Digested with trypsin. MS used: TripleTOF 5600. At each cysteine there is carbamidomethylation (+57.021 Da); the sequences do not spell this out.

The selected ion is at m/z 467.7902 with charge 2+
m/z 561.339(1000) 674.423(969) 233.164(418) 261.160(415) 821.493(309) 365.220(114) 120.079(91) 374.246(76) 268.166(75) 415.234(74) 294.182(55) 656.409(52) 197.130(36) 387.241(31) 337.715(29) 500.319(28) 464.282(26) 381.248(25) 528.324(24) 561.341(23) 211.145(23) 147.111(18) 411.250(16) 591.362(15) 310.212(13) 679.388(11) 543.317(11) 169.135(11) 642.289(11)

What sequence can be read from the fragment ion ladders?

Since the precursor at m/z 467.7902 has charge 2+, its neutral mass is 933.566 Da.

y series, read from the C-terminus, beginning at water plus a proton (19.018):
y1 147.111: +128.093 = K
y2 294.182: +147.071 = F
y3 365.220: +71.038 = A
y4 464.282: +99.062 = V
y5 561.339: +97.057 = P
y6 674.423: +113.084 = L/I
y7 821.493: +147.070 = F
The last y ion falls 113.08 short of MH+, which corresponds to L/I

b ions read from the N-terminal end; the starting point is a proton (1.007):
b2 261.160: +260.153 = tentatively F + L/I, order unknown
b3 374.246: +113.086 = L/I

The match is the peptide LFLPVAFK. Its calculated mass is 933.569 Da. The masses do not tell L from I, so that choice is not read from the ladders.

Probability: 99%
Explained peaks: {"561.339": "y5", "674.423": "y6", "233.164": "a2", "261.160": "b2", "821.493": "y7", "365.220": "y3", "120.079": "immonium F", "374.246": "b3", "268.166": "int PVA", "415.234": "int PVAF", "294.182": "y2", "197.130": "int PV", "337.715": "y6 2+", "464.282": "y4", "381.248": "int LPVA", "211.145": "int LP", "147.111": "y1", "411.250": "y7 2+", "310.212": "int LPV", "169.135": "int PV-CO"}